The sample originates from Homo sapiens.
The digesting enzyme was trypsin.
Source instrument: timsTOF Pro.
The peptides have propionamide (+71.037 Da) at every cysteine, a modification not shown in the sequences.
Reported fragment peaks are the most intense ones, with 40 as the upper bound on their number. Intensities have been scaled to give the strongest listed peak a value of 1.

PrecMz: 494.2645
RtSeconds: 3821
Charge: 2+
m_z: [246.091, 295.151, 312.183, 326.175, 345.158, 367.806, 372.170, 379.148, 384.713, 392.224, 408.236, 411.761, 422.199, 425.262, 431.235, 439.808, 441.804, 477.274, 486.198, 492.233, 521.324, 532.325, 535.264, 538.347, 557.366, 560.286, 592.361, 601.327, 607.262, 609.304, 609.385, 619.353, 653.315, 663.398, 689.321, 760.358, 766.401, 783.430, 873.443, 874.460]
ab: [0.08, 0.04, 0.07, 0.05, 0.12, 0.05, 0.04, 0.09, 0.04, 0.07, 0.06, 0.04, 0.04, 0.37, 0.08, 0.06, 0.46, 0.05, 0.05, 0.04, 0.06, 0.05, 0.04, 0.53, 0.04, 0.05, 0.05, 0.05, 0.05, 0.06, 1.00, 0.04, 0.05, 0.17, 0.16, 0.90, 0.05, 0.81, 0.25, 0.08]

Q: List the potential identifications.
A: {"GFCALIHR": "firm"}

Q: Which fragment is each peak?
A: y5 609.385 | y6 783.430 | y4 538.347 | y3 425.262 | b3 379.148 | CA internal 246.091 | y6^2+ 392.224 | y2 312.183 | y3-NH3 408.236 | y4-NH3 521.324 | y5-NH3 592.361 | y6-NH3 766.401 | y2-NH3 295.151

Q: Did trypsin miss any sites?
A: Zero missed sites.